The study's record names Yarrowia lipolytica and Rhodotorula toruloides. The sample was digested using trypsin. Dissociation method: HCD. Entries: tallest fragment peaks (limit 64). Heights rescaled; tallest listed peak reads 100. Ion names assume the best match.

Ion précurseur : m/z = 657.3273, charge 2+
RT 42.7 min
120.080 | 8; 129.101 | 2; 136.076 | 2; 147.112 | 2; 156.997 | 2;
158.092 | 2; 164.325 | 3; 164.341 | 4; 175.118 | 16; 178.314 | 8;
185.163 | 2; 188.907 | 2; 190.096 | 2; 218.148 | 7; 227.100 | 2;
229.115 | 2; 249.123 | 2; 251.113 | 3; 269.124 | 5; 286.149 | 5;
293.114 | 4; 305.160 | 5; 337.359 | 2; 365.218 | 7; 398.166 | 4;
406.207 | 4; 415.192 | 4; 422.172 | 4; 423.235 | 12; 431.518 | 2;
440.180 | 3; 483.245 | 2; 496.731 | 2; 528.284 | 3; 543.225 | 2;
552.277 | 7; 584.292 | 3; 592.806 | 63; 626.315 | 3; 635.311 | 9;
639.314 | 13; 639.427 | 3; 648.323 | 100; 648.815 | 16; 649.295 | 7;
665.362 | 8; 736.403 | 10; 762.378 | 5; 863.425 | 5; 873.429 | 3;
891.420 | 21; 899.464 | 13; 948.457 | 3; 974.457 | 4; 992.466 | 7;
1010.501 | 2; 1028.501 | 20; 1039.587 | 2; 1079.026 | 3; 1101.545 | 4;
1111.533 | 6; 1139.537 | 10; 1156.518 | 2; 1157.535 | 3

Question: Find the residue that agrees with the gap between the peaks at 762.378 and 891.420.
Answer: The two peaks differ by 129.042; this matches glutamate (E), residue mass 129.043.

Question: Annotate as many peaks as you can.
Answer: prec-H2O++ = 648.32, y9++ = 592.81, b7 = 891.42, y8 = 1028.50, prec-NH3++ = 648.82, y1 = 175.12, y7 = 899.46, y3 = 423.24, y6 = 736.40, b9 = 1139.54, y5 = 665.36, immonium F = 120.08, b8 = 992.47, b5 = 649.30, y4 = 552.28, a9 = 1111.53, b6 = 762.38, b2 = 286.15, b2-NH3 = 269.12, y2-NH3 = 305.16, a7 = 863.43, b3-NH3 = 398.17, b8-H2O = 974.46, y3-NH3 = 406.21, b3 = 415.19, EY internal = 293.11, y9-NH3++ = 584.29, y8-H2O = 1010.50, immonium Y = 136.08, y1-NH3 = 158.09, TF internal = 249.12

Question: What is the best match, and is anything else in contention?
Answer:
  EREYALETFR: 99%

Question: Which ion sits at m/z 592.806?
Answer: The ion y9++ accounts for m/z 592.806: the last 9 residues (REYALETFR), charge 2+.

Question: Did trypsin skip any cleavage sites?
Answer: Yes: after R2 (1 in all).

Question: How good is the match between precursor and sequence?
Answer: From the calculated m/z, 657.3279, an error of -0.9 ppm follows.

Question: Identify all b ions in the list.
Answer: b2, b3, b5, b6, b7, b8 and b9.